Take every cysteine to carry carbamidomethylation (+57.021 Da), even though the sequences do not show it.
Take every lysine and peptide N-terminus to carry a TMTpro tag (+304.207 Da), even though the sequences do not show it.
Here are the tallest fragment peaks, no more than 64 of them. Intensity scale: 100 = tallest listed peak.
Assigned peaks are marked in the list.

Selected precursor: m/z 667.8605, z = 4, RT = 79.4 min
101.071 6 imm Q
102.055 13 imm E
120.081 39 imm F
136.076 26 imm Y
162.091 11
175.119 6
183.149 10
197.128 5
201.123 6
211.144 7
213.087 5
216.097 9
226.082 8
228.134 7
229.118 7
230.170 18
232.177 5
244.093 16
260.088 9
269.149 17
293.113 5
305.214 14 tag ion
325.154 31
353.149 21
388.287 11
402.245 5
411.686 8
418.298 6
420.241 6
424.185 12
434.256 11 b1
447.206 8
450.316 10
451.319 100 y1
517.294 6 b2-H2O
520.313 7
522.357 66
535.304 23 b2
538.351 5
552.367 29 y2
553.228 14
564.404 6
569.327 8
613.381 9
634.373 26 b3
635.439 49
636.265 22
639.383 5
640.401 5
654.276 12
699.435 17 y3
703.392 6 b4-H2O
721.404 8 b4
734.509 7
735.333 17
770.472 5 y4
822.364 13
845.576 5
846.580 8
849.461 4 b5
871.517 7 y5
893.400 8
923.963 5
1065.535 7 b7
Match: ETVSQTDYEVDLITAFTK, firm
Modifications: only the fixed ones
Formula: C107[13C]14H192N22[15N]4O40
Monoisotopic mass: 2667.4140 Da
Precursor error: -0.4 ppm
Matched intensity: 39%
Bonds covered: 11 of 17
Observed mass: 2667.413 Da
Order not shown by the fragments: T6-D7, Y8-I13

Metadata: The sample was sourced from Arabidopsis thaliana. Sample details: material: seedlings; medium: MS solid medium. Protease for the digest: trypsin. Fragmentation by HCD; spectra measured on Q Exactive HF.